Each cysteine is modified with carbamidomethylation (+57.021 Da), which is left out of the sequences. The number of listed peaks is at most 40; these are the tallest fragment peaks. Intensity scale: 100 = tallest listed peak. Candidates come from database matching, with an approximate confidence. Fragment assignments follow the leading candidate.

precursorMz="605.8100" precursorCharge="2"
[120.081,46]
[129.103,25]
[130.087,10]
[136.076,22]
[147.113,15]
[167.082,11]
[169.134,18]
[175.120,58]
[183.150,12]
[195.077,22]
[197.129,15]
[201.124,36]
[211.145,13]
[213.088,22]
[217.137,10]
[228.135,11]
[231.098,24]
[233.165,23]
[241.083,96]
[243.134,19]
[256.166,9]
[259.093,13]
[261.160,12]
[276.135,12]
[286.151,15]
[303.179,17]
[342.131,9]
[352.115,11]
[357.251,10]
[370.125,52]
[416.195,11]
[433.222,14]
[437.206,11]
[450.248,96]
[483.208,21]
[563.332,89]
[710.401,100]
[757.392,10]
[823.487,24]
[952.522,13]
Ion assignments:
120.081: imm. F
175.120: y1
231.098: a2
233.165: internal LF-CO
241.083: b2-H2O
243.134: internal EL
259.093: b2
261.160: internal LF
276.135: internal FQ
286.151: y2-NH3
303.179: y2
370.125: b3-H2O
433.222: y3-NH3
450.248: y3
483.208: b4-H2O
563.332: y4
710.401: y5
823.487: y6
952.522: y7
Top candidate: EEELFIFQR
Confidence: 0.99
Other candidates: n/a
Monoisotopic mass: 1209.6030 Da
Precursor error: +2.0 ppm
Explained intensity: 70%
Precursor neutral mass: 1209.605 Da
Stretches of unproven order: none

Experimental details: The sample was sourced from Homo sapiens. How were the ions fragmented? By HCD.